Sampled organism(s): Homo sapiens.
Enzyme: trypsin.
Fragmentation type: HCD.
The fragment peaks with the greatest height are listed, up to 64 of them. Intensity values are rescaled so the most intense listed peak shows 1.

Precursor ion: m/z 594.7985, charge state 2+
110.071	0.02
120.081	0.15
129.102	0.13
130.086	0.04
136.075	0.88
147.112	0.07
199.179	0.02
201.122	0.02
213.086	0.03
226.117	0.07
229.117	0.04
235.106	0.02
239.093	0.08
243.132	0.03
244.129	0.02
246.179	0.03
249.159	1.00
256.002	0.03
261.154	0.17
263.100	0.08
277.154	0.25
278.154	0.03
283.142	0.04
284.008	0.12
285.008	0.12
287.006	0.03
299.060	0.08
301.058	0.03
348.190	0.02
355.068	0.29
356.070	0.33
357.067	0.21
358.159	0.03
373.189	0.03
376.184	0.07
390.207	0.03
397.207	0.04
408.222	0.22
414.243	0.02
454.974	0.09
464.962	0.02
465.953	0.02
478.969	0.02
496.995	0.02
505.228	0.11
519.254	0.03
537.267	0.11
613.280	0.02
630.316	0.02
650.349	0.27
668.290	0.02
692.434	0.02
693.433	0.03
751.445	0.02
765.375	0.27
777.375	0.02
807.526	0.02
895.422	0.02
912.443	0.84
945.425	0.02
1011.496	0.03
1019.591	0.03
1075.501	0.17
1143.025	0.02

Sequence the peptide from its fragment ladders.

Neutral precursor mass: 1187.582 Da, from m/z 594.7985 at charge 2+.

y series, read from the C-terminus, starting from water plus a proton (19.018):
y1 147.112: +128.094 = K
y2 261.154: +114.042 = N
y3 408.222: +147.068 = F
y4 537.267: +129.045 = E
y5 650.349: +113.082 = L/I
y6 765.375: +115.026 = D
y7 912.443: +147.068 = F
y8 1075.501: +163.058 = Y
Last y ion to MH+: 113.09 = L/I

Match = LYFDLEFNK, mass (calc.) = 1187.586 Da. The mass differences alone cannot distinguish L from I.

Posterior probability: 99%
Matched peaks: 249.16: a2, 136.08: Imm-Y, 912.44: y7, 650.35: y5, 765.38: y6, 277.15: b2, 408.22: y3, 261.15: y2, 1075.50: y8, 120.08: Imm-F, 129.10: y1-H2O, 537.27: y4, 505.23: internal-FDLE, 263.10: internal-FD, 147.11: y1, 376.18: internal-FDL, 130.09: y1-NH3, 229.12: internal-DL, 358.16: internal-DLE, 519.25: y4-H2O, 243.13: internal-LE, 201.12: internal-DL-CO, 235.11: internal-FD-CO, 895.42: y7-NH3, 244.13: y2-NH3